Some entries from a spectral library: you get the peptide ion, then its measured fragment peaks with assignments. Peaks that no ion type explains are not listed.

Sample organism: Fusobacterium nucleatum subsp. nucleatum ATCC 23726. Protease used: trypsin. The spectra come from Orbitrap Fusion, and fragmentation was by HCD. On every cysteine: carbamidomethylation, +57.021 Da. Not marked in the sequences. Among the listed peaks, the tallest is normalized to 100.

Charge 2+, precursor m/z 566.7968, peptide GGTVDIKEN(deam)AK
129.102 100 y1-H2O+
130.086 28 y1-NH3+
147.113 55 y1+
188.103 8 a3+
198.087 19 b3-H2O+
201.123 13 y2-NH3+
216.098 44 b3+
218.150 59 y2+
297.156 12 b4-H2O+
333.177 12 y3+
373.172 9 int KEN(deam)
409.717 10 y7++
412.183 12 b5-H2O+
444.209 15 y4-H2O+
462.220 22 y4+
486.256 11 int DIKE
590.316 31 y5+
703.399 26 y6+
818.425 61 y7+
915.443 12 b9+
917.494 21 y8+
Probability correct: 99%